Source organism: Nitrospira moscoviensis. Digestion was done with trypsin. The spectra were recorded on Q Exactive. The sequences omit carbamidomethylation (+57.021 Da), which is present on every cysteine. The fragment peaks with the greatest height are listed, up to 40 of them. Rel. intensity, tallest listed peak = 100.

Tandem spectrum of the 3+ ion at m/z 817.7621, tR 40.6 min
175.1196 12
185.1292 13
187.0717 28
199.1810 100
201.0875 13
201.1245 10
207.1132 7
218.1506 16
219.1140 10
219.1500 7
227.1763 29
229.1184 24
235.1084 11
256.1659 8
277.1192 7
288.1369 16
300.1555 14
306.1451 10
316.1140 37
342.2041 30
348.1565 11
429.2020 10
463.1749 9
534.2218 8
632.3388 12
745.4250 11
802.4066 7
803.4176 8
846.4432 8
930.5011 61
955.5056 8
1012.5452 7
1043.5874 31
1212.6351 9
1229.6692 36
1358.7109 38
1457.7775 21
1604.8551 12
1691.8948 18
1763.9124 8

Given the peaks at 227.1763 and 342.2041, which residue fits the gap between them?
The separation is 115.0278, consistent with aspartate (D) at residue mass 115.0269.

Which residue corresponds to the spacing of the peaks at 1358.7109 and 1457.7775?
The residue mass of valine (V) is 99.0684, which matches the gap of 99.0666.

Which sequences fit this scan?
ILDAEFASFVEWLGQLREEAK
P(correct): 99%

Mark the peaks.
199.18 = a2, 930.50 = y8, 1358.71 = y11, 316.11 = internal-DAE, 1229.67 = y10, 1043.59 = y9, 342.20 = b3, 227.18 = b2, 187.07 = internal-DA, 229.12 = internal-LD, 1457.78 = y12, 1691.89 = y14, 288.14 = internal-FAS-H2O, 218.15 = y2, 300.16 = internal-LDA, 201.09 = internal-AE, 632.34 = y5, 1604.86 = y13, 235.11 = internal-SF, 348.16 = internal-AEF, 745.43 = y6, 306.15 = internal-FAS, 429.20 = internal-LDAE, 201.12 = y2-NH3, 219.11 = internal-FA, 1212.64 = y10-NH3, 955.51 = y16 2+, 846.44 = y14 2+, 277.12 = internal-EF, 207.11 = internal-SF-CO